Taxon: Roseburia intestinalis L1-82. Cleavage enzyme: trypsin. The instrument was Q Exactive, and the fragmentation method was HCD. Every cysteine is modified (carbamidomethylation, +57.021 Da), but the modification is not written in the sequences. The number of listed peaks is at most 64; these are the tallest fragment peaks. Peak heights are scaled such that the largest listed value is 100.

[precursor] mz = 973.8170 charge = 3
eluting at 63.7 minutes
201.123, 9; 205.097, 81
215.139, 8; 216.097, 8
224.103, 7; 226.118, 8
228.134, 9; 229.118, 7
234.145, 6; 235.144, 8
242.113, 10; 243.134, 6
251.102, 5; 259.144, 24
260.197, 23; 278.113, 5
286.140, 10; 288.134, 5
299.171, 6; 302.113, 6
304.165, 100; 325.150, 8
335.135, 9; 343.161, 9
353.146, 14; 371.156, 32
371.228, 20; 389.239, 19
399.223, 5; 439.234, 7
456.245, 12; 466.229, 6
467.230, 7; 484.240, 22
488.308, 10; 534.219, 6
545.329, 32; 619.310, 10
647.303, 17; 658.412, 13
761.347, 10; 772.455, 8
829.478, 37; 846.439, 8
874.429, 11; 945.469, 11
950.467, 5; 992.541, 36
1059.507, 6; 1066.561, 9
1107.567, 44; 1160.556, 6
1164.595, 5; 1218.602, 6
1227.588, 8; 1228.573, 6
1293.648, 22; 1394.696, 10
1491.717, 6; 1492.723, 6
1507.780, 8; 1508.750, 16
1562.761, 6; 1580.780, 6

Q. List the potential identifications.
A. GFVYPGSEIYGGLANTWDYGNLGVELK, probability 99%

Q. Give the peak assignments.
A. 201.123 is int VE-CO; 205.097 is b(2)+; 215.139 is int EI-CO; 216.097 is int NT; 224.103 is int PGS-H2O; 228.134 is int NL; 229.118 is int VE; 242.113 is int PGS; 243.134 is int EI; 260.197 is y(2)+; 278.113 is int YGG; 286.140 is int GVE; 288.134 is int TW; 299.171 is int LAN; 302.113 is int WD; 304.165 is b(3)+; 335.135 is int YGN; 371.156 is int PGSE; 371.228 is y(3)-H2O+; 389.239 is y(3)+; 399.223 is int LGVE; 439.234 is a(4)+; 467.230 is b(4)+; 484.240 is int PGSEI; 488.308 is y(4)+; 545.329 is y(5)+; 647.303 is int PGSEIY; 658.412 is y(6)+; 772.455 is y(7)+; 829.478 is y(8)+; 950.467 is b(9)+; 992.541 is y(9)+; 1107.567 is y(10)+; 1293.648 is y(11)+; 1394.696 is y(12)+; 1491.717 is y(13)-NH3+; 1492.723 is y(13)-NH3+ iso1; 1508.750 is y(13)+; 1562.761 is y(14)-NH3+

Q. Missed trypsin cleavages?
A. None were missed.